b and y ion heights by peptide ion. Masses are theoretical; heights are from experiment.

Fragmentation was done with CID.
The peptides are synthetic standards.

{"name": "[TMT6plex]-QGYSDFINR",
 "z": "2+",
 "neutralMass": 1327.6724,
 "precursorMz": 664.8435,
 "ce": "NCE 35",
 "mz_array": [549.314, 780.373, 971.458, 927.441, 1040.525, 1154.568, 358.229, 578.314, 415.250, 751.373, 914.437, 289.162, 402.246],
 "intensity_array": [100, 95, 22, 16, 13, 12, 10, 8, 4, 4, 4, 1, 1],
 "assignment": ["y4", "b5", "y8", "b6", "b7", "b8", "b1", "b3", "b2", "y6", "y7", "y2", "y3"]}

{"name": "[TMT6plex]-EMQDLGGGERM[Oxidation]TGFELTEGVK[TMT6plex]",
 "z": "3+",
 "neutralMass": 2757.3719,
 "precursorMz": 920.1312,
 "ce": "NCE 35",
 "mz_array": [733.339, 1013.527, 532.366, 376.276, 806.932, 846.423, 875.540, 942.427, 1114.014, 1302.631, 661.408, 762.456, 877.906, 998.969, 1004.583, 1146.530, 1200.590],
 "intensity_array": [100, 88, 38, 25, 25, 25, 25, 25, 25, 25, 12, 12, 12, 12, 12, 12, 12],
 "assignment": ["b4", "y17^2", "y3", "y1", "y12^2", "b5", "y6", "b15^2", "b18^2", "b10", "y4", "y5", "b14^2", "b16^2", "y7", "b9", "y20^2"]}

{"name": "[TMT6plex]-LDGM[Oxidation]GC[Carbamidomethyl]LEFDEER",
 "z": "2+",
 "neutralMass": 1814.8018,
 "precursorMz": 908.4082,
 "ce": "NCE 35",
 "mz_array": [458.281, 1358.535, 433.204, 1383.612, 695.299, 1121.517, 304.162, 1512.655],
 "intensity_array": [100, 57, 43, 43, 29, 29, 14, 14],
 "assignment": ["b2", "y11", "y3", "b10", "y5", "b8", "y2", "b11"]}

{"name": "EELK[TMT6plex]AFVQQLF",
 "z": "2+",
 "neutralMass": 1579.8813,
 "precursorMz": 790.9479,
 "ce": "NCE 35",
 "mz_array": [708.408, 523.808, 634.356, 651.866, 781.424, 1046.608, 729.434, 947.540, 1174.667, 400.739, 535.287, 587.837, 661.905, 726.427, 800.472, 407.229, 605.363, 852.461, 1302.725],
 "intensity_array": [100, 54, 34, 28, 19, 15, 7, 7, 7, 4, 4, 4, 3, 3, 3, 1, 1, 1, 1],
 "assignment": ["b10^2", "b7^2", "y5", "b9^2", "y6", "b7", "b4", "b6", "b8", "b5^2", "y4", "b8^2", "y9^2", "y10^2", "b5", "y3", "y8^2", "y7", "b9"]}

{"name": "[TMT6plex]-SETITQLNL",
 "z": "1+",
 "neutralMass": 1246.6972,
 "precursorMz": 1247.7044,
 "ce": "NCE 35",
 "mz_array": [1002.567, 889.483, 1116.610, 660.377, 761.424, 547.292, 446.245, 588.335],
 "intensity_array": [100, 83, 66, 37, 27, 20, 10, 2],
 "assignment": ["b7", "b6", "b8", "b4", "b5", "b3", "b2", "y5"]}

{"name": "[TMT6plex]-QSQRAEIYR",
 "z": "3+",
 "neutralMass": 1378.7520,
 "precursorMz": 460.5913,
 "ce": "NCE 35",
 "mz_array": [445.261, 603.327, 365.214, 521.796, 404.227, 400.732, 651.346, 511.773, 358.229, 580.309, 465.254, 175.119, 338.182, 573.319, 226.137, 326.177, 929.500],
 "intensity_array": [100, 47, 41, 41, 18, 17, 17, 14, 12, 12, 9, 8, 8, 6, 3, 3, 3],
 "assignment": ["b2", "b8^2", "b4^2", "b7^2", "y6^2", "b5^2", "y5", "y8^2", "b1", "y4", "b6^2", "y1", "y2", "b3", "y3^2", "y5^2", "b6"]}

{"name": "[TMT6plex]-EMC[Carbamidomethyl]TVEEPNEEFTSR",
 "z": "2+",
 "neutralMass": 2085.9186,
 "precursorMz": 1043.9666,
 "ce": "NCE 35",
 "mz_array": [979.443, 1108.485, 850.400, 1237.533, 751.332, 510.267, 1336.602, 359.213, 490.253, 639.310, 1597.680, 1577.666, 650.284, 1437.649, 1448.624, 1728.720, 1724.734, 768.352, 1319.581, 1912.814, 882.395, 1205.538],
 "intensity_array": [100, 74, 21, 21, 15, 10, 9, 8, 8, 8, 8, 7, 6, 6, 6, 6, 4, 3, 2, 2, 1, 1],
 "assignment": ["b6", "b7", "b5", "y10", "b4", "y4", "y11", "b1", "b2", "y5", "y13", "b11", "b3", "y12", "b10", "y14", "b12", "y6", "b9", "b14", "y7", "b8"]}

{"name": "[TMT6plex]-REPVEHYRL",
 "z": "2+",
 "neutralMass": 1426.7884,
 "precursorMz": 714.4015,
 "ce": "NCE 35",
 "mz_array": [648.854, 588.325, 840.478, 913.489, 386.271, 1042.532, 515.314, 570.804, 451.266, 489.272, 977.537, 1140.600],
 "intensity_array": [100, 57, 53, 40, 23, 20, 17, 10, 7, 7, 7, 7],
 "assignment": ["b8^2", "y4", "b5", "y7", "b1", "y8", "b2", "b7^2", "y3", "b6^2", "b6", "b7"]}

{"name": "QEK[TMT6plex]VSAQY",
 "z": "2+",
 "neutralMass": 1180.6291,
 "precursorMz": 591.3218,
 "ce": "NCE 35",
 "mz_array": [500.785, 567.277, 872.504, 527.293, 714.435, 468.209, 310.140, 801.467, 462.771, 401.237, 381.177, 436.756, 615.366, 258.108, 924.535, 1053.578, 182.081, 357.721],
 "intensity_array": [100, 59, 48, 42, 27, 26, 21, 21, 16, 12, 11, 11, 10, 8, 8, 3, 1, 1],
 "assignment": ["b7^2", "y5", "b6", "y7^2", "b4", "y4", "y2", "b5", "y6^2", "b5^2", "y3", "b6^2", "b3", "b2", "y6", "y7", "y1", "b4^2"]}

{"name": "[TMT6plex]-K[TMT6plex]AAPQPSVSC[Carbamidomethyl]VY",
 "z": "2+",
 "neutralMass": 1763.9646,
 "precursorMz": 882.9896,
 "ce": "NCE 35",
 "mz_array": [954.614, 729.502, 742.918, 792.453, 619.387, 662.903, 811.365, 569.853, 1036.477, 1237.767, 658.465, 587.428, 1324.799, 1138.698, 1107.514, 441.180, 526.337, 826.555, 1178.551, 528.212],
 "intensity_array": [100, 99, 79, 69, 53, 44, 41, 25, 25, 22, 20, 18, 9, 8, 6, 2, 2, 2, 2, 1],
 "assignment": ["b5", "b3", "b10^2", "b11^2", "b8^2", "b9^2", "y7", "b7^2", "y9", "b8", "b2", "b1", "b9", "b7", "y10", "y3", "b6^2", "b4", "y11", "y4"]}

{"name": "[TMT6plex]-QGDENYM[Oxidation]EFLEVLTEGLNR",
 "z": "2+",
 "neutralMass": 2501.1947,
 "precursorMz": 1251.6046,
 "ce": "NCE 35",
 "mz_array": [530.277, 459.267, 901.510, 689.358, 773.363, 802.442, 936.426, 1030.553, 1212.504, 1290.705, 1601.699, 1972.932, 659.320, 1143.637, 1700.768],
 "intensity_array": [100, 50, 50, 33, 33, 33, 33, 33, 33, 33, 33, 33, 17, 17, 17],
 "assignment": ["b3", "y4", "y8", "y6", "b5", "y7", "b6", "y9", "b8", "y11", "b11", "y16", "b4", "y10", "b12"]}

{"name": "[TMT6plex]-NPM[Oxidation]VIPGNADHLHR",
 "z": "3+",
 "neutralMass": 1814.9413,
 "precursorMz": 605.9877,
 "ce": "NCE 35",
 "mz_array": [508.755, 1016.502, 687.370, 800.454, 588.301, 344.213, 688.349, 460.228, 821.422, 562.321, 752.893, 736.875, 565.297, 281.664, 431.718, 696.351, 312.178, 425.262, 677.348, 919.449, 748.385, 175.119, 862.428, 1254.635, 339.178, 374.696, 441.266, 614.831],
 "intensity_array": [100, 90, 62, 52, 39, 34, 22, 18, 15, 13, 13, 11, 9, 8, 8, 8, 5, 5, 5, 5, 4, 3, 3, 3, 1, 1, 1, 1],
 "assignment": ["y9^2", "y9", "b4", "b5", "b3", "b1", "y12^2", "y8^2", "b13^2", "y4", "b12^2", "y13^2", "y10^2", "y4^2", "y7^2", "b11^2", "y2", "y3", "y5", "y8", "y6", "y1", "y7", "b10", "y5^2", "y6^2", "b2", "y11^2"]}